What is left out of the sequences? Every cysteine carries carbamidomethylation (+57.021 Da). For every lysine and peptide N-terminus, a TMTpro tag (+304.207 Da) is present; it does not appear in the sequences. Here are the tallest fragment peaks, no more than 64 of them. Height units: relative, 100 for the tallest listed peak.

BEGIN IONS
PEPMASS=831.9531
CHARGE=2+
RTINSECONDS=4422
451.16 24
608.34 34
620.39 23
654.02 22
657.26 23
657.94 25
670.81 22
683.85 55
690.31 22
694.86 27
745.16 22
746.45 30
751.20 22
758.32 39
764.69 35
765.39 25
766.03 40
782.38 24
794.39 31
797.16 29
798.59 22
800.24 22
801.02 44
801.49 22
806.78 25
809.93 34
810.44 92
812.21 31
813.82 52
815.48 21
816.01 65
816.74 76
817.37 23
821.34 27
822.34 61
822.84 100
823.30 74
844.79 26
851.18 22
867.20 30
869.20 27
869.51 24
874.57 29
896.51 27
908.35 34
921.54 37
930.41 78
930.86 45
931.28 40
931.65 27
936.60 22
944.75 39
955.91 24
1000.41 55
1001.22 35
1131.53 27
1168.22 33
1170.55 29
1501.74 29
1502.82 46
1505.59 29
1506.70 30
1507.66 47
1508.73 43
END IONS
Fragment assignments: -
Proposed peptide: no reliable match
Observed mass: 1661.892 Da

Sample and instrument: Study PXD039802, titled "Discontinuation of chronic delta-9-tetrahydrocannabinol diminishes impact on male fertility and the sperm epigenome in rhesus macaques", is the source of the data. The biological material was derived from Macaca mulatta. Experimental condition: run type: fraction series; material: seminal fluid; mixed conditions: pre-THC, moderate THC, heavy THC and post-discontinuation samples plus pooled reference. Enzyme used for proteolysis: trypsin. Source instrument: Orbitrap Fusion. Expect fragment mass errors of up to 0.5 m/z.